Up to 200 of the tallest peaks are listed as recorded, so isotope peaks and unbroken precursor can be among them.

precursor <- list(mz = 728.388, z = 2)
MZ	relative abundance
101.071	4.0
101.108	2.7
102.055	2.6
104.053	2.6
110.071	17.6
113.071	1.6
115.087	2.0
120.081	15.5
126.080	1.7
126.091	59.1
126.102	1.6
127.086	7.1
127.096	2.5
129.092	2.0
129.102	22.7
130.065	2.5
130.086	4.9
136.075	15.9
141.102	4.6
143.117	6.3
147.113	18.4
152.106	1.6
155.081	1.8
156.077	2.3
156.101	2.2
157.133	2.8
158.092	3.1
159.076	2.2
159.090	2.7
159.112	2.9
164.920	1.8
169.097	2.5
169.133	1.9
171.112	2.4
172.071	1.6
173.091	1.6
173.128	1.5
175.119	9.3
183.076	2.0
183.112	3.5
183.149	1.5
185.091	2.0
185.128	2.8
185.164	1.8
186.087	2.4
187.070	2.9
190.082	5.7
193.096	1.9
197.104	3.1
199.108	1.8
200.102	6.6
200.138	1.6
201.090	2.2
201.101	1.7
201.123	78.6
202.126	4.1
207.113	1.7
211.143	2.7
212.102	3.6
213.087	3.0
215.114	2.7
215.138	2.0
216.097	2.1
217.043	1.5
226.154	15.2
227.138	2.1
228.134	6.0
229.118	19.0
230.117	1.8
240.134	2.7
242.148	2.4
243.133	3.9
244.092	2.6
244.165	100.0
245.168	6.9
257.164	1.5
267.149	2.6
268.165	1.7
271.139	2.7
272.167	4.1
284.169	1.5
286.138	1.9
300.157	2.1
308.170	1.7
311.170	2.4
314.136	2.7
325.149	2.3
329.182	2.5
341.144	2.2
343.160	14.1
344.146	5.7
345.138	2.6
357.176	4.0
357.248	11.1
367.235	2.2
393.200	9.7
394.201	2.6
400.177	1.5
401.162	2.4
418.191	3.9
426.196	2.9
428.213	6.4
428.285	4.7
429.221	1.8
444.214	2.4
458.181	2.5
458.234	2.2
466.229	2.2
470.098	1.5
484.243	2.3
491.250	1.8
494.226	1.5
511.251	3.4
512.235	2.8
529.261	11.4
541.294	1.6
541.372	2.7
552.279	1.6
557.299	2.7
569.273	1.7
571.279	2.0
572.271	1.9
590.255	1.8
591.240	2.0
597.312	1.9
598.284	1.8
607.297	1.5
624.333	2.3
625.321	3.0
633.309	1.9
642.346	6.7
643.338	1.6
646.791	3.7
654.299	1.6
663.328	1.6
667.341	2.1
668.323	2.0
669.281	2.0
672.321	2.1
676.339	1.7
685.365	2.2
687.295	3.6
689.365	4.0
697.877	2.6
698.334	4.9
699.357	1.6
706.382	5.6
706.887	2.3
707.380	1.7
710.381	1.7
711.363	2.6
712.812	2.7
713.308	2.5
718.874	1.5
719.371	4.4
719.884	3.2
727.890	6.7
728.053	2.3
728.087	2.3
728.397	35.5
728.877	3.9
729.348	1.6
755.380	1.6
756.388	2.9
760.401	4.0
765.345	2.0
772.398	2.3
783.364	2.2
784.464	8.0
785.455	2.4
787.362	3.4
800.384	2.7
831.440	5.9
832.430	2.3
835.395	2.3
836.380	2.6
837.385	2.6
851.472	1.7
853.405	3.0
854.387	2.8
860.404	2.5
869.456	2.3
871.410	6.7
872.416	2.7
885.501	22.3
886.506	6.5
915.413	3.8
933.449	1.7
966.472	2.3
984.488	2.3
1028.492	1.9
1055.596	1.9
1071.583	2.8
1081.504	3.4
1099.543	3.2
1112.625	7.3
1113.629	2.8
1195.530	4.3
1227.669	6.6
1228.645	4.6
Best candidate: DIDGK[Acetyl]TNELAIPK (almost certain)
Mods: acetylation on K5; Chemical formula: C63H106N16O23; Theoretical neutral mass: 1454.7617 Da; Matched intensity: 52%; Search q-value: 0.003; Protein match: Large ribosomal subunit protein bL25 (rplY, Q9K3T9); Protein positions: 63-75; Observed mass: 1454.761 Da; Specificity: one end was not made by the enzyme
Fragment matches: [(244.165, "y2"), (201.123, "a2"), (126.091, "Imm-K(ac)-NH3"), (129.102, "y1-H2O"), (885.501, "y8"), (229.118, "b2"), (147.113, "y1"), (226.154, "y2-H2O"), (343.160, "int DGK[Acetyl]"), (357.248, "y3"), (784.464, "y7"), (1112.625, "y10"), (245.168, "y2 isotope"), (1227.669, "y11"), (886.506, "y8 isotope"), (428.213, "int NELA"), (143.117, "Imm-K(ac)"), (228.134, "int GK[Acetyl]"), (344.146, "b3"), (130.086, "y1-NH3"), (428.285, "y4"), (719.371, "precursor-H2O 2+"), (202.126, "a2 isotope"), (357.176, "int NEL"), (243.133, "int EL"), (915.413, "b8"), (1081.504, "b10-H2O"), (1099.543, "b10"), (719.884, "precursor-NH3 2+"), (157.133, "int LA-CO"), (1113.629, "y10 isotope"), (185.128, "int LA"), (101.108, "Imm-K"), (541.372, "y5"), (211.143, "int IP"), (345.138, "int TNE"), (244.092, "int NE"), (102.055, "Imm-E"), (127.096, "Imm-K(ac)-NH3 isotope"), (329.182, "int GK[Acetyl]T"), (401.162, "b4"), (311.170, "int GK[Acetyl]T-H2O"), (216.097, "int TN"), (227.138, "y2-NH3"), (672.321, "b6"), (571.279, "b5"), (215.138, "int EL-CO"), (1055.596, "y9"), (1028.492, "b9"), (286.138, "int IDG"), (598.284, "b11-NH3 2+"), (654.299, "b6-H2O"), (200.138, "int GK[Acetyl]-CO"), (183.149, "int IP-CO")]

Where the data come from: Organism: Streptomyces coelicolor. Mycelium from TSB with 50 mM glucose was lysed in urea buffer with deacetylase inhibitors, TCA-precipitated and trypsin-digested. Acetyl- or succinyl-lysine peptides were enriched with antibody beads and run by nanoLC-MS/MS, data-dependent top 20, on a Q Exactive Orbitrap. Experimental condition: strain: M145; material: mycelium cells; medium: TSB with 50 mM glucose; time: log phase, 2 days. Protein digestion was performed with trypsin. Run on Q Exactive HF-X, fragmented with HCD.